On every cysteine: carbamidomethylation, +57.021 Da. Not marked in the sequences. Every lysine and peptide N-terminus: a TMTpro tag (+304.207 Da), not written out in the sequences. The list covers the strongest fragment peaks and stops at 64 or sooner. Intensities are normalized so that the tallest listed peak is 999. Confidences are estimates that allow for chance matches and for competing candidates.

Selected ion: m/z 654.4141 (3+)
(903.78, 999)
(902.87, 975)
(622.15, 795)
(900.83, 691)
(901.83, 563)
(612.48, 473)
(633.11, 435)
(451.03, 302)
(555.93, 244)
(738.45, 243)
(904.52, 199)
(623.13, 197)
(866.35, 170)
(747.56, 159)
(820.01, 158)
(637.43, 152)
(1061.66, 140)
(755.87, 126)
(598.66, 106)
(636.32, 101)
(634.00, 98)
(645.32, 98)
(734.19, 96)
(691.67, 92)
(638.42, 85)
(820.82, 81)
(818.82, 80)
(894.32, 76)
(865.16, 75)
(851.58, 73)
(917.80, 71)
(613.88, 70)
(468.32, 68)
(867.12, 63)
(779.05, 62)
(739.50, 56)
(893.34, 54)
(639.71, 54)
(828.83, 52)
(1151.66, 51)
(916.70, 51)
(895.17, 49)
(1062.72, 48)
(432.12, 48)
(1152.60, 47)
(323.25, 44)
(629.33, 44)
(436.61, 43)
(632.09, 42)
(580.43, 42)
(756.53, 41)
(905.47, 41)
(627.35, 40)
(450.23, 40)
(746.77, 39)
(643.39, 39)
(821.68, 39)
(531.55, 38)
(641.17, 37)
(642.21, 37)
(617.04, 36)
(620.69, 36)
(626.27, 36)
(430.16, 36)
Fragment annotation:
612.48,b5++
451.03,b2++
555.93,b4++
738.45,y4+
637.43,y3+
1061.66,y7+
755.87,b8++
691.67,b7++
851.58,y5+
468.32,b1+
739.50,y4+ isotope
1062.72,y7+ isotope
580.43,y2+
531.55,y7++
Peptide call: YKPLITGEK
Assignment confidence: almost certain, 99%
Next best: none
Molecular formula: C73[13C]21H156N14[15N]6O23
Mass error: +1.3 ppm
Cleavages seen: 7 of 8
Source protein: Serine/threonine-protein kinase Nek1 (NEK1, Q96PY6)
Position in protein: 843-851

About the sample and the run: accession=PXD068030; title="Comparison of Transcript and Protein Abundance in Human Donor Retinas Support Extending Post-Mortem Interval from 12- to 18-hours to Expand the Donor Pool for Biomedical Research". organism=Homo sapiens. The sample: material: retina (macular punch inferior to fovea); mixed in multiplex: post-mortem interval 12 h and 18 h, 7 donors; fraction: high pH fraction 40% acetonitrile. Digestion of the proteins employed trypsin. Instrument and fragmentation method: Orbitrap Eclipse, CID. Expect fragment mass errors of up to 0.5 m/z.